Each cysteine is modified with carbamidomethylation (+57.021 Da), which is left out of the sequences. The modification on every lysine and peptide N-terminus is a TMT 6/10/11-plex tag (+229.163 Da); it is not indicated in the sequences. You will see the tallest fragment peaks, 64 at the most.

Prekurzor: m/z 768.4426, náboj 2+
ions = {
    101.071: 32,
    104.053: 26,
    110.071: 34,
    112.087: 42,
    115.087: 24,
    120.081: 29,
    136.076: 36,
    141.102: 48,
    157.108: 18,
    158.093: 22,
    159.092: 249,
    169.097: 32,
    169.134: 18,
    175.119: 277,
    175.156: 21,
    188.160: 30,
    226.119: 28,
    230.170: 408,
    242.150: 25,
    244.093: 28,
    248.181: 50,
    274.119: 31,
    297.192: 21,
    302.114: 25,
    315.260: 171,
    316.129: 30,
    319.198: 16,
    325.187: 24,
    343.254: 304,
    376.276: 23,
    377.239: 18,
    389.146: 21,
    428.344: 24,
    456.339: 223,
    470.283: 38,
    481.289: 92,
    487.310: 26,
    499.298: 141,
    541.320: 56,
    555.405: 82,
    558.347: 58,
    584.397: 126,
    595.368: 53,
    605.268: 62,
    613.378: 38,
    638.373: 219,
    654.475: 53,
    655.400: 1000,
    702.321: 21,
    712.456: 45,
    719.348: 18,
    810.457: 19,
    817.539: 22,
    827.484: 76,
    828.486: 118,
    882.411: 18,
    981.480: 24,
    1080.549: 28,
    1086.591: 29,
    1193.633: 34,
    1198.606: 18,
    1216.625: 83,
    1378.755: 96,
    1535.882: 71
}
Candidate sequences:
  LLVHQRM[Oxidation]HTR (confidence 0.90)
Formula: C63[13C]4H115N22[15N]O16S
Precursor error: -0.7 ppm
Share of listed intensity explained: 35%
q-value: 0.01
Source protein: Zinc finger protein 268 (ZNF268, Q14587)
Position in protein: 851-860
Observed mass: 1534.871 Da
Residues the ladder does not order: H4-T9
Annotated peaks:
- 230.17: cleaved tag
- 343.25: b1
- 175.12: y1
- 456.34: b2
- 315.26: a1
- 555.41: b3
- 1535.88: precursor
- 112.09: imm(R-NH3)
- 110.07: imm(H)
- 1193.63: y9
- 101.07: imm(Q)
- 1080.55: y8
- 104.05: imm(M)
- 981.48: y7
- 428.34: a2
- 158.09: y1-NH3
- 157.11: y1-H2O

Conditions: The sample was taken from Homo sapiens. Sample conditions: material: esophageal biopsy; multiplexed: Barrett's esophagus, paired adjacent normal and non-Barrett's control biopsies. The protease here was trypsin. The spectra were recorded on Q Exactive HF-X. Note that fragments of known charge are reported as if singly charged.